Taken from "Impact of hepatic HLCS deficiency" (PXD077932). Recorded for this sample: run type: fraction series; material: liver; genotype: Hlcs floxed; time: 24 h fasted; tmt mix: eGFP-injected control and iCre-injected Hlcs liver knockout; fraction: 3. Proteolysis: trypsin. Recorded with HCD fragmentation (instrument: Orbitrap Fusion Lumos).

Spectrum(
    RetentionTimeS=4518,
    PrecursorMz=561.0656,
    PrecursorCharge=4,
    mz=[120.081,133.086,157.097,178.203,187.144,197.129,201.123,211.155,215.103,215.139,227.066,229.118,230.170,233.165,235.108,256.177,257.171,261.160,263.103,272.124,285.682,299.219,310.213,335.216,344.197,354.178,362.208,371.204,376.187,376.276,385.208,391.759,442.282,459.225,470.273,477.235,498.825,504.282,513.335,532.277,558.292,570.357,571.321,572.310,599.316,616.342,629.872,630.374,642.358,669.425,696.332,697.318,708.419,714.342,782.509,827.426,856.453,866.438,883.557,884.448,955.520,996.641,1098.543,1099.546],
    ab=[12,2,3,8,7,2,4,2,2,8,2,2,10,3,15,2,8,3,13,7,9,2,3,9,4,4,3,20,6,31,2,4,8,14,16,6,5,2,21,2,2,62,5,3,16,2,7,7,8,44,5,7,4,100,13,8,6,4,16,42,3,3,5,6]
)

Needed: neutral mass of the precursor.
Computed: 2240.233 Da. Method: (m/z − 1.00728) × 4.

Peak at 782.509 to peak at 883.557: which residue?
For a gap of 101.048, the match is threonine (T), with residue mass 101.048.

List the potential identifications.
RVDVEDLGVDFLTIVGHK[+229.1629] [high]

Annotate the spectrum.
* 376.276 = y1+
* 513.335 = y2+
* 257.171 = y2++
* 570.357 = y3+
* 285.682 = y3++
* 669.425 = y4+
* 335.216 = y4++
* 782.509 = y5+
* 391.759 = y5++
* 883.557 = y6+
* 442.282 = y6++
* 996.641 = y7+
* 498.825 = y7++
* 629.872 = y9++
* 256.177 = b2+
* 371.204 = b3+
* 470.273 = b4+
* 599.316 = b5+
* 714.342 = b6+
* 827.426 = b7+
* 884.448 = b8+
* 1098.543 = b10+
* 120.081 = b2-NH3++
* 354.178 = b3-NH3+
* 696.332 = b6-H2O+
* 697.318 = b6-NH3+
* 866.438 = b8-H2O+
* 856.453 = b16-NH3++
* 571.321 = a5+
* 157.097 = internal GV
* 187.144 = internal LT-CO
* 197.129 = internal LT-H2O
* 201.123 = internal VE-CO
* 215.103 = internal VD
* 215.139 = internal LT
* 229.118 = internal VE
* 233.165 = internal FL-CO
* 235.108 = internal DF-CO
* 261.160 = internal FL
* 263.103 = internal DF
* 272.124 = internal GVD
* 344.197 = internal FLT-H2O
* 362.208 = internal FLT
* 376.187 = internal DFL
* 385.208 = internal DLGV
* 477.235 = internal DFLT
* 230.170 = whole tag
* 630.374 = y9++ isotope
* 1099.546 = b10+ isotope